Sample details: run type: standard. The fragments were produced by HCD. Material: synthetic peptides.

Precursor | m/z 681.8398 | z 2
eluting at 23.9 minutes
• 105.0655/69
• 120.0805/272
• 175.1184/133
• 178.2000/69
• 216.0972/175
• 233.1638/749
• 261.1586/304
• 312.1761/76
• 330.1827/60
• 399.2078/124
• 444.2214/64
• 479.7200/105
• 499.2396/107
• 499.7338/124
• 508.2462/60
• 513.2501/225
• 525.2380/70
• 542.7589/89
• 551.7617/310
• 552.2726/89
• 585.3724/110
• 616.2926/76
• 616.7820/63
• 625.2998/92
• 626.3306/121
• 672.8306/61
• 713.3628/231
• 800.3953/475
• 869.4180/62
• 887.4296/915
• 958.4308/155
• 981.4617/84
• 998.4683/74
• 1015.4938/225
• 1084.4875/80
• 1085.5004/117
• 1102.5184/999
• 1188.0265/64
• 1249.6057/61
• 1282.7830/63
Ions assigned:
175.12 → y1 +R
312.18 → y2 +H
399.21 → y3 +S
513.25 → y4 +N
626.33 → y5 +L
713.36 → y6 +S
800.40 → y7 +S
887.43 → y8 +S
444.22 → y8^2+
1015.49 → y9 +Q
508.25 → y9^2+
1102.52 → y10 +S
551.76 → y10^2+
625.30 → y11^2+ +F
261.16 → b2 +LF
869.42 → y8-H2O
998.47 → y9-NH3
499.24 → y9-H2O^2+
499.73 → y9-NH3^2+
1085.50 → y10-NH3
542.76 → y10-H2O^2+
616.29 → y11-H2O^2+
616.78 → y11-NH3^2+
330.18 → b3-H2O
233.16 → a2
672.83 → prec-H2O^2+
216.10 → int SQ
120.08 → imm(F)
ID: LFSQSSSLNSHR (99%)
Modified residues: none; Molecular formula: C57H91N19O20; Mass error: -2.7 ppm; Share of listed intensity explained: 86%; Backbone bonds with an ion: 11 of 11; Precursor neutral mass: 1361.665 Da; Residues the ladder does not order: none